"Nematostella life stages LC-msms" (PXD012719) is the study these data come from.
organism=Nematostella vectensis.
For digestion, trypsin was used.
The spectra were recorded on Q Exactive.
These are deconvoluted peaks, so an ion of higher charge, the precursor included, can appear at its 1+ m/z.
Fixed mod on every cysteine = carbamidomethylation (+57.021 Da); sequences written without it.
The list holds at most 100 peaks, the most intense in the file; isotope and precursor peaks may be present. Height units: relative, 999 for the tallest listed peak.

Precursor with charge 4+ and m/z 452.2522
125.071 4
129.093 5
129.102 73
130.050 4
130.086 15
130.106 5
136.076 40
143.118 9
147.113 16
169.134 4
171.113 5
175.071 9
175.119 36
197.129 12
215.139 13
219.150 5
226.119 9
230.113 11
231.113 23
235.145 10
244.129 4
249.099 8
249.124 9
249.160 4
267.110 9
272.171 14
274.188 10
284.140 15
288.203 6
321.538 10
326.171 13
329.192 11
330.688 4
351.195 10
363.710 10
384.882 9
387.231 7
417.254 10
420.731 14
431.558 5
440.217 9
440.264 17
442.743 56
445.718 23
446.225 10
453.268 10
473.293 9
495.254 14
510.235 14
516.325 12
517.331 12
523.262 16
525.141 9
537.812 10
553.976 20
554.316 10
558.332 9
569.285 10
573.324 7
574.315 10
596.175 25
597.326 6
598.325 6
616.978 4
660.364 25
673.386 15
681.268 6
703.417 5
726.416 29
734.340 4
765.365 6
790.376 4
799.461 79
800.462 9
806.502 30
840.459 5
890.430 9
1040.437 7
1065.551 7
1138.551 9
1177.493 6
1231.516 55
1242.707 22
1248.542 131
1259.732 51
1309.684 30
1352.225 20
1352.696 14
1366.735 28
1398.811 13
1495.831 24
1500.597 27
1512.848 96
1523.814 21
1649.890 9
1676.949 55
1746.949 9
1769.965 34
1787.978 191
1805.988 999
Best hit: EFNRPAERPIRPAPR
ID confidence: 90%
Mods: none; Backbone bonds with an ion: 7 of 14; Protein's organism: Nematostella vectensis; Neutral mass: 1804.980 Da
Annotated peaks:
1805.988  p
1512.848  y13-NH3
1676.949  y14
1259.732  y11
175.119  y1
806.502  y7
1366.735  b11
1242.707  y11-NH3
440.264  y4
272.171  y2
1398.811  y12-NH3
321.538  y8^3+
537.812  y9-NH3^2+
473.293  y8-NH3^2+
249.124  a2